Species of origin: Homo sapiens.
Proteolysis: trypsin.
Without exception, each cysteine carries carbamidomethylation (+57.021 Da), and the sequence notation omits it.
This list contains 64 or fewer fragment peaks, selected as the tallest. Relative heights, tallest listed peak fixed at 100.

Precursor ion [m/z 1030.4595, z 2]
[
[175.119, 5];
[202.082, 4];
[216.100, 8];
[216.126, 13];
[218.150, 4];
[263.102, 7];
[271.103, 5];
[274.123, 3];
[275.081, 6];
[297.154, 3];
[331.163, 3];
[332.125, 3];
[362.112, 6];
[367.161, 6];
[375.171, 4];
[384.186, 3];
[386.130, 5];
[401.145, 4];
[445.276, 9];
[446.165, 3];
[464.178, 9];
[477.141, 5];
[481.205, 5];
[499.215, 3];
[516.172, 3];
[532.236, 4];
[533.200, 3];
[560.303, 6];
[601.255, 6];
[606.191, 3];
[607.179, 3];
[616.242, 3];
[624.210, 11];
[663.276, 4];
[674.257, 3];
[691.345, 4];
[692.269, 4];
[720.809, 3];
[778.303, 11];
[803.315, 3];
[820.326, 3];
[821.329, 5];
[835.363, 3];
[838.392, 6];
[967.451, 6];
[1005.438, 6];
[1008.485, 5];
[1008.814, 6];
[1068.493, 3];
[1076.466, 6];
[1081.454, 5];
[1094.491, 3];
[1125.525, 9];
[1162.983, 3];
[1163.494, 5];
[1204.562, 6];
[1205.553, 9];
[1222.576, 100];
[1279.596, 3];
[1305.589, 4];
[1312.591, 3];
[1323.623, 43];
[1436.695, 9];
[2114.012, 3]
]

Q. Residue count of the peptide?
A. 18 residues.

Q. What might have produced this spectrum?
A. FDSNCITPGTEFMDNLAK - 0.99

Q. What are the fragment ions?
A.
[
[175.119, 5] unknown;
[202.082, 4] SN internal;
[216.100, 8] unknown;
[216.126, 13] unknown;
[218.150, 4] y2;
[263.102, 7] b2;
[271.103, 5] unknown;
[274.123, 3] CI internal;
[275.081, 6] NC internal;
[297.154, 3] unknown;
[331.163, 3] unknown;
[332.125, 3] b3-H2O;
[362.112, 6] SNC internal;
[367.161, 6] unknown;
[375.171, 4] CIT internal;
[384.186, 3] unknown;
[386.130, 5] unknown;
[401.145, 4] unknown;
[445.276, 9] y4;
[446.165, 3] b4-H2O;
[464.178, 9] b4;
[477.141, 5] DSNC internal;
[481.205, 5] unknown;
[499.215, 3] unknown;
[516.172, 3] unknown;
[532.236, 4] PGTEF internal;
[533.200, 3] unknown;
[560.303, 6] y5;
[601.255, 6] unknown;
[606.191, 3] b5-H2O;
[607.179, 3] b5-NH3;
[616.242, 3] unknown;
[624.210, 11] b5;
[663.276, 4] PGTEFM internal;
[674.257, 3] unknown;
[691.345, 4] y6;
[692.269, 4] unknown;
[720.809, 3] unknown;
[778.303, 11] unknown;
[803.315, 3] unknown;
[820.326, 3] b7-H2O;
[821.329, 5] unknown;
[835.363, 3] unknown;
[838.392, 6] unknown;
[967.451, 6] y8;
[1005.438, 6] unknown;
[1008.485, 5] unknown;
[1008.814, 6] unknown;
[1068.493, 3] y9;
[1076.466, 6] unknown;
[1081.454, 5] unknown;
[1094.491, 3] unknown;
[1125.525, 9] y10;
[1162.983, 3] unknown;
[1163.494, 5] unknown;
[1204.562, 6] y11-H2O;
[1205.553, 9] y11-NH3;
[1222.576, 100] y11;
[1279.596, 3] unknown;
[1305.589, 4] unknown;
[1312.591, 3] unknown;
[1323.623, 43] y12;
[1436.695, 9] y13;
[2114.012, 3] unknown
]

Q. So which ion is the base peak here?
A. The ion at m/z 1222.576 is y11, corresponding to the last 11 residues (PGTEFMDNLAK), charge 1+.

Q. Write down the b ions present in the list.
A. b2, b4 and b5.

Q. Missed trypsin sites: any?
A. No, none.

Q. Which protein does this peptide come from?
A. 5'-3' exoribonuclease 2 (XRN2, Q9H0D6), residues 155 to 172.